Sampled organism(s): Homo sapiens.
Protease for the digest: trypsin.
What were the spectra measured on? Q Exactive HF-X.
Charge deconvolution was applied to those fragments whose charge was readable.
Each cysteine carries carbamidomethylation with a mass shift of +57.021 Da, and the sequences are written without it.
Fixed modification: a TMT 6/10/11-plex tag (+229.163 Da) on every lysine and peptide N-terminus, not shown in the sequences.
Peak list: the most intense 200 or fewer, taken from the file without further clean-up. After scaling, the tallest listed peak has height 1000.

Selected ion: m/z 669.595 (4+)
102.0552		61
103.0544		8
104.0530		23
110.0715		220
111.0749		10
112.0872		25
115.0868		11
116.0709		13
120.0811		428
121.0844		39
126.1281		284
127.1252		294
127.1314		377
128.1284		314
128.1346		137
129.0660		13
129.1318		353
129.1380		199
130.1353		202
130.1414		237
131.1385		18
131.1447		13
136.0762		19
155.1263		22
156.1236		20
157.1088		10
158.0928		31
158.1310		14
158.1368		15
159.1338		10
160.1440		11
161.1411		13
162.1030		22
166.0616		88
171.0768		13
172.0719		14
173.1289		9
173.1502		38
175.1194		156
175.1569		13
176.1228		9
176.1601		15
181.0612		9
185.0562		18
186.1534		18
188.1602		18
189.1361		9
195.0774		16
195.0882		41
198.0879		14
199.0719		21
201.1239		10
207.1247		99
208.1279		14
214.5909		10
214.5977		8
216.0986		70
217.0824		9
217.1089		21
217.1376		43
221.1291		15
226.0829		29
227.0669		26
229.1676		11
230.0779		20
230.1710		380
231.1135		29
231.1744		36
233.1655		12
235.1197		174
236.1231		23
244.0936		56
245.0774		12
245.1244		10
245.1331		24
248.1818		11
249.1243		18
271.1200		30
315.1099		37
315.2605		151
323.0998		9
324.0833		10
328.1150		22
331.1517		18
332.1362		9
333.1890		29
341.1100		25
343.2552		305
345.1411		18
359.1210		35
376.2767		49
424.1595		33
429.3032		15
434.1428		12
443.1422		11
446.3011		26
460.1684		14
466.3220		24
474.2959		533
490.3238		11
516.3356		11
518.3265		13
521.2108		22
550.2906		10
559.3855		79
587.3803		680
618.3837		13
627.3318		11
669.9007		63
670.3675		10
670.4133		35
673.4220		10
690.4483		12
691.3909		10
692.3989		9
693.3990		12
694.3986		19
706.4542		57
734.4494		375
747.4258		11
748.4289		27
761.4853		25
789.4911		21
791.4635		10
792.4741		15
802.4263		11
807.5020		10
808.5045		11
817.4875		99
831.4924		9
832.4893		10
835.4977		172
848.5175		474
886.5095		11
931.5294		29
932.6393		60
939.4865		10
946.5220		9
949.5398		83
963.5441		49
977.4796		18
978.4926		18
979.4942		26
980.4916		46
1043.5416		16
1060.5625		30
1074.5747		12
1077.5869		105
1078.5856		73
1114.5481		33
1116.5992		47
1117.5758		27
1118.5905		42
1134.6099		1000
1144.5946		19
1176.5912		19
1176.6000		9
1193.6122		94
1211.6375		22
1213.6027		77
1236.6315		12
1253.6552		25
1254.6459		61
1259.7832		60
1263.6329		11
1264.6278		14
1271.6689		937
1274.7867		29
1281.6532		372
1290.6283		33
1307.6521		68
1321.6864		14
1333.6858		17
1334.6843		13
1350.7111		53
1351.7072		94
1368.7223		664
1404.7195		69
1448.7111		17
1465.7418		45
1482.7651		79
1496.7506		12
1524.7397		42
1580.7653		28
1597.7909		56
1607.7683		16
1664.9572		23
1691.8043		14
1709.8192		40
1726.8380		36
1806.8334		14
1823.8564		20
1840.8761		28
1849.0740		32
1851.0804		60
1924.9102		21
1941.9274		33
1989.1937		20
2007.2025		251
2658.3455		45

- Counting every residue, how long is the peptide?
  Length: 20 residues.

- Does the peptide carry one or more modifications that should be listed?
  None.

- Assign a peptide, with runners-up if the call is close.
  IMLFTNEDNPHGNDSAKASR [99%]

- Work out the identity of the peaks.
  imm E at 102.0552, imm M at 104.0530, imm H at 110.0715, imm H M+1 at 111.0749, imm R-NH3 at 112.0872, imm F at 120.0811, imm F M+1 at 121.0844, reporter at 126.1281, reporter at 127.1252, reporter at 127.1314, reporter at 128.1284, reporter at 128.1346, reporter at 129.1318, reporter at 129.1380, reporter at 130.1353, reporter at 130.1414, reporter at 131.1385, reporter at 131.1447, y1-H2O at 157.1088, y1-NH3 at 158.0928, GN internal at 172.0719, y1 at 175.1194, y1 M+1 at 176.1228, HG internal at 195.0882, TN-H2O internal at 198.0879, PH-CO internal at 207.1247, PH-CO internal M+1 at 208.1279, TN internal at 216.0986, ED-CO internal at 217.0824, ML-CO internal at 217.1376, FT-CO internal at 221.1291, NE-H2O internal at 226.0829, ED-H2O internal at 227.0669, DN internal at 230.0779, intact tag at 230.1710, FT-H2O internal at 231.1135, intact tag M+1 at 231.1744, PH internal at 235.1197, PH internal M+1 at 236.1231, NE internal at 244.0936, ED internal at 245.0774, y2-NH3 at 245.1244, ML internal at 245.1331, FT internal at 249.1243, a1 at 315.2605, y3 at 333.1890, NED-H2O internal at 341.1100, b1 at 343.2552, TNE internal at 345.1411, NED internal at 359.1210, HGND internal at 424.1595, AK internal at 429.3032, a2 at 446.3011, TNED internal at 460.1684, b2 at 474.2959, SAK internal at 516.3356, PHGND internal at 521.2108, a3 at 559.3855, b3 at 587.3803, y10-H2O^2 at 627.3318, y4-NH3 at 673.4220, y4 at 690.4483, a4 at 706.4542, b4 at 734.4494, y5 at 761.4853, a5 at 807.5020, b5-H2O at 817.4875, y6-NH3 at 831.4924, y6-NH3 M+1 at 832.4893, b5 at 835.4977, y6 at 848.5175, b6-H2O at 931.5294, y7-NH3 at 946.5220, b6 at 949.5398, y7 at 963.5441, y8 at 1077.5869, y8 M+1 at 1078.5856, y9-H2O at 1116.5992, y9-NH3 at 1117.5758, y9 at 1134.6099, b8-NH3 at 1176.5912, b8 at 1193.6122, y10-H2O at 1253.6552, y10-NH3 at 1254.6459, y10 at 1271.6689, b9-NH3 at 1290.6283, b9 at 1307.6521, y11-H2O at 1350.7111, y11-NH3 at 1351.7072, y11 at 1368.7223, b10 at 1404.7195, y12-NH3 at 1465.7418, y12 at 1482.7651, b11-NH3 at 1524.7397, b12-H2O at 1580.7653, y13 at 1597.7909, y14-NH3 at 1709.8192, y14 at 1726.8380, y15-NH3 at 1823.8564, y15 at 1840.8761, y16-NH3 at 1924.9102, y16 at 1941.9274